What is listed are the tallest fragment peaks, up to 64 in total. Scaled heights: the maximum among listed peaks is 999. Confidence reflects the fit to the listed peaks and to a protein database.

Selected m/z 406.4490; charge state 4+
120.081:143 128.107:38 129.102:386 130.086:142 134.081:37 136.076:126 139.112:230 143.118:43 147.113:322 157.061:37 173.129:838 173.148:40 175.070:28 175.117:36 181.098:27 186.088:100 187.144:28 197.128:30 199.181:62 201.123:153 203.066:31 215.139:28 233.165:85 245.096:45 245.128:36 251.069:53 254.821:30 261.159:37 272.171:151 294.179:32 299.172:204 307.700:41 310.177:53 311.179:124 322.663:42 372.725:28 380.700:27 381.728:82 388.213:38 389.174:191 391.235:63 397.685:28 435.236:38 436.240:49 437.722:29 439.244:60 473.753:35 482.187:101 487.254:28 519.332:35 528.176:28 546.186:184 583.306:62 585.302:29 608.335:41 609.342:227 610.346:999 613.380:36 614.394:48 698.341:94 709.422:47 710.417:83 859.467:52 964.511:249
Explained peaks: y1 at 147.113, y2 at 294.179, y3 at 391.235, y4 at 519.332, y6²⁺ at 381.728, y6³⁺ at 254.821, y7²⁺ at 439.244, y8 at 964.511, b2 at 245.096, b5 at 546.186, y1-H2O at 129.102, y1-NH3 at 130.086, y6-H2O²⁺ at 372.725, y7-H2O at 859.467, y8-H2O²⁺ at 473.753, b2-CH4SO at 181.098, b5-CH4SO at 482.187, b5-H2O at 528.176, int(DDKK) at 487.254, imm. F at 120.081
Top candidate: M(ox)PEDGLSDDKKPFK (confidence 0.99)
Modified residues: oxidation on M1 | Chemical formula: C70H111N17O25S | Matched intensity: 30% | Backbone bonds with an ion: 9 of 13 | From protein: Caldesmon (CALD1, Q05682) | Taxon: Homo sapiens | Stretches of unproven order: M1-P2, E3-G5, D9-K10

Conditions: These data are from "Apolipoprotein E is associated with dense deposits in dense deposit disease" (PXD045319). Sampled organism(s): Homo sapiens. Sample conditions: material: laser-microdissected glomeruli (FFPE kidney biopsy). Proteolytic enzyme: trypsin.